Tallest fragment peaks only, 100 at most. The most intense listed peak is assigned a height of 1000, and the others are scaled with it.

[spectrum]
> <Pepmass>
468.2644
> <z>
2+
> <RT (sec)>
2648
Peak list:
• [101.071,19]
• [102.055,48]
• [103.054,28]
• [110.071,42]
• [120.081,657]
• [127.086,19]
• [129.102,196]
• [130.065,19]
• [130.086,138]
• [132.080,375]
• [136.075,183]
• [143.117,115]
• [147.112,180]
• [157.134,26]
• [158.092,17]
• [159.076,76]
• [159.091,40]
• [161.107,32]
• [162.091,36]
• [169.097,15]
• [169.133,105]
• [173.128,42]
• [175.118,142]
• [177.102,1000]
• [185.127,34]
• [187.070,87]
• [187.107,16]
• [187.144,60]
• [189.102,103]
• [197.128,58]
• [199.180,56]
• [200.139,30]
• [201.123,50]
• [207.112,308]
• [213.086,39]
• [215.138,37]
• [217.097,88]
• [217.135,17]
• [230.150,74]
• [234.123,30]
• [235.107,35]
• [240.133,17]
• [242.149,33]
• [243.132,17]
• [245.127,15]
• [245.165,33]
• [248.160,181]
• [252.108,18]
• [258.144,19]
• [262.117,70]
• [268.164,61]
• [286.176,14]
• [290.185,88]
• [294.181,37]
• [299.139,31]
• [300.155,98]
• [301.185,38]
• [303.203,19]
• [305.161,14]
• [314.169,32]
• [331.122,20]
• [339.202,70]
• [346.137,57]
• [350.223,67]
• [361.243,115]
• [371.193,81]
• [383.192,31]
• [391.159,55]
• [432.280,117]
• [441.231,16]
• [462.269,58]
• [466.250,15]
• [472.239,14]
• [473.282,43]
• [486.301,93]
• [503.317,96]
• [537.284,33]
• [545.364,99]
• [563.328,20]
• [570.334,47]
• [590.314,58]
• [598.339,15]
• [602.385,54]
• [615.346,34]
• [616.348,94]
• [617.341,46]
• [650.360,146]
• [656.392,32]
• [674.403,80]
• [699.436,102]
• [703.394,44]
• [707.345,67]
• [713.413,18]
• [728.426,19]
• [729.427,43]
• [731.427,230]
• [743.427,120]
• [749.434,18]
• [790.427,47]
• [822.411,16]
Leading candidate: [+57.0215]-FGELALTK
Conf.: 85%
Modified residues: carbamidomethylation on the N-terminus
Chemical formula: C43H70N10O13
Error: +2.0 ppm
Explained intensity: 45%
Cleavages seen: 7 of 7
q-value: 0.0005
Protein: Trifunctional enzyme subunit alpha, mitochondrial (Hadha, Q8BMS1)
Observed mass: 934.514 Da
Stretches of unproven order: none
Interpreted peaks:
* 102.055 = Imm-E
* 120.081 = Imm-F
* 129.102 = y1-H2O
* 130.086 = y1-NH3
* 147.112 = y1
* 177.102 = a1
* 230.150 = y2-H2O
* 234.123 = a2
* 248.160 = y2
* 262.117 = b2
* 268.164 = ALT-H2O internal
* 286.176 = ALT internal
* 300.155 = GEL internal
* 314.169 = ELA internal
* 361.243 = y3
* 371.193 = GELA internal
* 391.159 = b3
* 432.280 = y4
* 545.364 = y5
* 656.392 = y6-H2O
* 674.403 = y6
* 713.413 = y7-H2O
* 731.427 = y7

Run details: Sample organism: Mus musculus. Sample details: material: intestinal crypt protein extract; treatment: control RNA probe pull-down; extract: biotin RNA probe pull-down eluate. The protease used was trypsin. The instrument was Q Exactive, and the fragmentation method was HCD.